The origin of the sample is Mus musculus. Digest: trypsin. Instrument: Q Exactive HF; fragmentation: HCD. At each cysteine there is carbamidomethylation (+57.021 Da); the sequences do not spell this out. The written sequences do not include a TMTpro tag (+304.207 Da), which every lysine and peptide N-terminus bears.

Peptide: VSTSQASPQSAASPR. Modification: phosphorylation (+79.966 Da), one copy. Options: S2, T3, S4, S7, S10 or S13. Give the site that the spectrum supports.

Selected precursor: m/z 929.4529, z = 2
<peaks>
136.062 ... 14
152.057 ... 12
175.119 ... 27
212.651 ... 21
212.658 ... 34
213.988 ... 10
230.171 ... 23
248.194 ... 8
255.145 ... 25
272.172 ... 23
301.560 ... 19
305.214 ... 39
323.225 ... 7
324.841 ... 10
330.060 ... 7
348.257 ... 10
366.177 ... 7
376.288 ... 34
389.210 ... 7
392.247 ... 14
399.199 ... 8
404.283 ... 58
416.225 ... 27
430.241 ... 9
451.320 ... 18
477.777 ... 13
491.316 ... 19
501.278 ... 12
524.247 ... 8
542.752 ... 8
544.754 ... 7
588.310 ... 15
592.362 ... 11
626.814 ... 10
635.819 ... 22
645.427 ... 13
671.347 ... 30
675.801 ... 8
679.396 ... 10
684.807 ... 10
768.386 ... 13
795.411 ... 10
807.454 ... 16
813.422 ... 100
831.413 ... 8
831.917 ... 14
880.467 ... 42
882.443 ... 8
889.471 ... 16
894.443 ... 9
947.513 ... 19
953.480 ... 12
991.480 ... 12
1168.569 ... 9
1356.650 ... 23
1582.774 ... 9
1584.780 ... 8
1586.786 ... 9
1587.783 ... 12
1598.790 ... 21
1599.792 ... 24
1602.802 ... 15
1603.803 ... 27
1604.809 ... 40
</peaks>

The modification must be on S7, not on S4, to fit b4 at 679.396 and b5 at 807.454. A modification at S7 accounts for y6 at 588.310 and y8 at 813.422, whereas one at S10 does not. It is S7, and not T3, that fits b3 at 592.362, b4 at 679.396 and b5 at 807.454. The modification sits at S7, so the peptide is VSTSQAS(ph)PQSAASPR.

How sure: confident
Assigned peaks: {"813.422": "y8", "404.283": "b1", "880.467": "precursor-H3PO4++", "305.214": "intact tag", "376.288": "a1", "175.119": "y1", "255.145": "y2-NH3", "1356.650": "y14-H3PO4", "272.172": "y2", "947.513": "b7-H3PO4", "491.316": "b2", "807.454": "b5", "588.310": "y6", "501.278": "y5", "953.480": "y10-H3PO4", "592.362": "b3", "679.396": "b4", "795.411": "y8-H2O", "1168.569": "y12-H3PO4", "430.241": "y4", "882.443": "y9-H3PO4"}